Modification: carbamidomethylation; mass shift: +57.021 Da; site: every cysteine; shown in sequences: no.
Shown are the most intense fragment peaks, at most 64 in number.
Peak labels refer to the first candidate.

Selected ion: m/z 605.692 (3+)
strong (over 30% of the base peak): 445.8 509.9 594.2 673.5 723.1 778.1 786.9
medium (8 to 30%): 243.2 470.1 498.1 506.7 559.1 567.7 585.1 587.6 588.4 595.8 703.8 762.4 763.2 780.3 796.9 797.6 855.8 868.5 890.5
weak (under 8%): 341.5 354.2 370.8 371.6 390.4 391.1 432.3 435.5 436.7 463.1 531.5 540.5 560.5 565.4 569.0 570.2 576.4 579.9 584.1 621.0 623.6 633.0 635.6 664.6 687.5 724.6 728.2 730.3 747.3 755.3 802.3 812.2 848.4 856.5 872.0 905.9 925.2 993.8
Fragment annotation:
- b2, 243.2
- b3-NH3, 354.2
- y3, 435.5
- y8^2, 445.8
- b4, 470.1
- y9^2, 509.9
- b10^2, 540.5
- b5, 585.1
- y5, 635.6
- y12^2, 673.5
- y13^2, 723.1
- y14-H2O^2, 778.1
- y14^2, 786.9
- b7, 797.6
- y8, 890.5
Assignment: NQQVDLVKPGTTVIFR
Conf.: 99%
Mods: none
Formula: C81H135N23O24
Monoisotopic mass: 1814.0050 Da
Share of listed intensity explained: 48%
Bond coverage: 9 of 15
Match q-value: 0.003
From protein: Single-stranded DNA binding protein Ssb-like OB fold domain-containing protein (OsJ_19812, A0A8J8YEH3)
Taxon: Oryza sativa
Neutral mass: 1814.054 Da

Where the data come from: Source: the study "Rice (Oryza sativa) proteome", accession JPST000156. The biological material was derived from Oryza sativa. Recorded for this sample: material: undifferentiated cultured cells; extract: tryptic digest; fraction: SCX fraction 5. Digestion was done with trypsin. Data were collected on LTQ Orbitrap. MS2 resolution: low (0.5 m/z tolerance).